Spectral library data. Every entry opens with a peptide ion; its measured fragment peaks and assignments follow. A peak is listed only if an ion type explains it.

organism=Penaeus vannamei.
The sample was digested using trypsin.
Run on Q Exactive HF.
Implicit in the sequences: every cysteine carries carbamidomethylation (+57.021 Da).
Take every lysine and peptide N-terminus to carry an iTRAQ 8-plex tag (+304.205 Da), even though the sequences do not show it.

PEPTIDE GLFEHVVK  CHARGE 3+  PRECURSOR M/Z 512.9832
102.0552 62 Imm-E
110.0713 999 Imm-H
237.1337 57 internal-HV
261.1598 65 internal-LF
362.2301 135 b_1
444.7460 482 b_5^2+
447.3188 55 a_2
451.3142 360 y_1
475.3158 197 b_2
550.3836 362 y_2
622.3836 142 b_3
649.4535 105 y_3
723.4294 59 a_4
751.4256 490 b_4
P(correct): 0.99

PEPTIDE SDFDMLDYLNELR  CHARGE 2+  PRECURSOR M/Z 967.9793
136.0758 634 Imm-Y
175.1194 556 y_1
288.2027 574 y_2
392.2409 246 b_1
507.2692 800 b_2
769.3658 399 b_4
807.4369 999 y_6
900.3990 160 b_5
922.4733 134 y_7
959.4718 167 parent-NH3^2+
1128.5200 362 b_7
1166.5925 373 y_9
1291.5923 130 b_8
1428.6846 321 y_11
1630.7401 479 b_11-NH3
P(correct): 0.99

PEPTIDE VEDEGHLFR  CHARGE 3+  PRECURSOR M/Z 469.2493
102.0548 309 Imm-E
110.0710 999 Imm-H
175.1185 485 y_1
286.6669 243 y_4^2+
305.2086 373 whole tag
322.1854 242 y_2
404.2762 423 b_1
435.2687 378 y_3
629.3462 187 y_5
648.3450 272 b_3
P(correct): 0.99

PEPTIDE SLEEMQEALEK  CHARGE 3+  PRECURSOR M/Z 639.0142
102.0551 329 Imm-E
104.0531 337 Imm-M
305.2087 342 whole tag
451.3154 999 y_1
562.3505 374 y_2-H2O
580.3618 469 y_2
634.3678 287 b_3
693.4421 226 y_3
763.4128 795 b_4
894.4515 288 b_5
1022.5074 178 b_6
P(correct): 0.99

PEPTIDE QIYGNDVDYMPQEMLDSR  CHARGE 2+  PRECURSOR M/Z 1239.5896
136.0756 60 Imm-Y
175.1187 161 y_1
262.1504 858 y_2
355.1601 70 internal-PQE
377.1793 51 y_3
405.2727 113 a_1
433.2684 999 b_1
518.3580 128 a_2
546.3526 352 b_2
621.3007 105 y_5
681.4223 58 a_3
709.4165 149 b_3
975.4558 289 y_8
995.5079 137 b_6
1106.5013 72 y_9
1209.5997 124 b_8
1269.5565 209 y_10
1372.6624 63 b_9
1384.5863 60 y_11
1483.6553 92 y_12
1503.7009 57 b_10
1769.7538 64 y_15
1932.8148 67 y_16
P(correct): 0.99